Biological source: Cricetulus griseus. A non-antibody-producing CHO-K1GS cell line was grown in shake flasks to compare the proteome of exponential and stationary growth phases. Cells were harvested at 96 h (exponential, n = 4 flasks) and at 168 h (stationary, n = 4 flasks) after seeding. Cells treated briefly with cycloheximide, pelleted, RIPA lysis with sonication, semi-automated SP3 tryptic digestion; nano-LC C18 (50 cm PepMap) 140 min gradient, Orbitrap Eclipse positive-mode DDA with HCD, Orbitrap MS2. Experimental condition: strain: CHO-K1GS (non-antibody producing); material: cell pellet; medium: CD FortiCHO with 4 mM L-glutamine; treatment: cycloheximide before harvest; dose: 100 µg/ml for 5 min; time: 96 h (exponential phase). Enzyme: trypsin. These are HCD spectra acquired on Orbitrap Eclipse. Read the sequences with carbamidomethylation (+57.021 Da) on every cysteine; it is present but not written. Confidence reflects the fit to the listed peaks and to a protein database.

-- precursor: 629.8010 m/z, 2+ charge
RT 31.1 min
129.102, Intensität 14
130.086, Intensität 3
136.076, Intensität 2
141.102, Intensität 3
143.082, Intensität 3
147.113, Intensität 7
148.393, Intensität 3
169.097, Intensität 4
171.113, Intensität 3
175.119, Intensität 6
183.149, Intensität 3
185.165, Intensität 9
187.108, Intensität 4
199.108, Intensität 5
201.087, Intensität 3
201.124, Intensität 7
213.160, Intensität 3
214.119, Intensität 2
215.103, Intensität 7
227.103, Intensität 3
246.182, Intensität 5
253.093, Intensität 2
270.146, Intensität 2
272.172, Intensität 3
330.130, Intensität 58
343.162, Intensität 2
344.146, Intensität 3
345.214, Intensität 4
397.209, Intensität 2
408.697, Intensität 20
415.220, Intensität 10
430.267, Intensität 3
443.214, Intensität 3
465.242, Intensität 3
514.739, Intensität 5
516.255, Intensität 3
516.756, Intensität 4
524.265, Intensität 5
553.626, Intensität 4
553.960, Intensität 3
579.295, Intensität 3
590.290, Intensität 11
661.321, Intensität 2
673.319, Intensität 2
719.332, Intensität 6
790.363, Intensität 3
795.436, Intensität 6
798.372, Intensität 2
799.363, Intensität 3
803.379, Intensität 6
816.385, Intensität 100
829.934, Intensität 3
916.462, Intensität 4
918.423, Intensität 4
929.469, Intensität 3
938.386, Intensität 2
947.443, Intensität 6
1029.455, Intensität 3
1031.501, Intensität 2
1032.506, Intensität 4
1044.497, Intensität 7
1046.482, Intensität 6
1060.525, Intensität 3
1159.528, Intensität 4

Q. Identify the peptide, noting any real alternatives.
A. VDDLPEGTQER
Match confidence: 99%
Not ruled out: nothing close

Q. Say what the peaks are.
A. y1 at 175.119 | a2 at 187.108 | PE-CO internal at 199.108 | b2 at 215.103 | PE internal at 227.103 | b3 at 330.130 | DDL internal at 344.146 | LPEG internal at 397.209 | y7 2+ at 408.697 | a4 at 415.220 | b4 at 443.214 | y8 2+ at 465.242 | y5 at 590.290 | y6 at 719.332 | y7-H2O at 798.372 | y7-NH3 at 799.363 | y7 at 816.385 | y8 at 929.469 | y9 at 1044.497 | y10 at 1159.528

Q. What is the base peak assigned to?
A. Peak m/z 816.385 -> y7: the last 7 residues (PEGTQER), charge 1+.

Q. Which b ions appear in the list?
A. b2, b3 and b4.

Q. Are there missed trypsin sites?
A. Count: 0.

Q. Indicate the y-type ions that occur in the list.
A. y1, y5, y6, y7, y8, y9 and y10.